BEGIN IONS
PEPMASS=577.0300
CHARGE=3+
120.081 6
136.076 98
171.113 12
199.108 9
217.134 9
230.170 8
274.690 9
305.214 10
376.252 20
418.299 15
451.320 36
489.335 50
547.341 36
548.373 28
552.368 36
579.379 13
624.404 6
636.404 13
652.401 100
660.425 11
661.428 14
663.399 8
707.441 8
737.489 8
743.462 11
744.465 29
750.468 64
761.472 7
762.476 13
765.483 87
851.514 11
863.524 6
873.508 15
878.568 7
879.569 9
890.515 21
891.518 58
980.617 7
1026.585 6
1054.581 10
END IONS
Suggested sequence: (tmtpro)-AIYLITPTTK(tmtpro) [99%]
Mods: a TMTpro tag on the N-terminus and a TMTpro tag on K10
Calculated monoisotopic mass: 1728.0683 Da
Precursor mass error: -0.0 ppm
Matched intensity: 60%
Protein's organism: Python bivittatus
Explained peaks:
136.076	immonium Y
171.113	int TP-CO
199.108	int TP
305.214	intact tag
376.252	b1
451.320	y1
489.335	b2
552.368	y2
624.404	a3
652.401	b3
737.489	a4
750.468	y4
765.483	b4
851.514	y5
878.568	b5

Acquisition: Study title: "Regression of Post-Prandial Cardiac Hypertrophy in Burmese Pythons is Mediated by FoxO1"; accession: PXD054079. Derived from Python bivittatus. Sample details: material: heart ventricle tissue; mixed: pooled feeding timepoints (TMT multiplex). Proteolysis was carried out with trypsin. The spectra were recorded on Q Exactive HF-X. Peaks come from MaxQuant's processed lists, in which most multiply charged fragments are given as 1+.